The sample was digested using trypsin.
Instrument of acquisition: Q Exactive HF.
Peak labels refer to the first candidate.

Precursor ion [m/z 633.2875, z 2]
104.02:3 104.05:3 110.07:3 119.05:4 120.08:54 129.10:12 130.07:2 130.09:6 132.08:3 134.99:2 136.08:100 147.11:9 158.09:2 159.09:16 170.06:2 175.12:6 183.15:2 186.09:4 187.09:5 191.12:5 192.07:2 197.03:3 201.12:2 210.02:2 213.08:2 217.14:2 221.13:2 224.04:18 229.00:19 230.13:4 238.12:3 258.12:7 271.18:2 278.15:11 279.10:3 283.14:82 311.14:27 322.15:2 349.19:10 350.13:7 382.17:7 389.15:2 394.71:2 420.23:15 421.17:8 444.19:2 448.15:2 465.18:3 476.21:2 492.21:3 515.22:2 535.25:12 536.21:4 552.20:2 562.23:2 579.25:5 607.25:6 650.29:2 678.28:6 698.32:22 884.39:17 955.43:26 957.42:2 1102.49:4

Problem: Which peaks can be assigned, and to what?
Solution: 104.05: imm(M), 120.08: imm(F), 129.10: y1-H2O+, 130.09: y1-NH3+, 136.08: imm(Y), 147.11: y1+, 159.09: imm(W), 230.13: int. AW-CO, 258.12: int. AW, 278.15: y2+, 279.10: int. YD, 283.14: a2+, 311.14: b2+, 349.19: y3+, 350.13: int. YDA, 382.17: b3+, 389.15: int. DAAM, 420.23: y4+, 421.17: int. YDAA, 465.18: int. WYD, 535.25: y5+, 536.21: int. AWYD, 698.32: y6+, 884.39: y7+, 955.43: y8+, 1102.49: y9+

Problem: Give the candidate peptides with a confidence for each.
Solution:
1. YFAWYDAAMK (99%)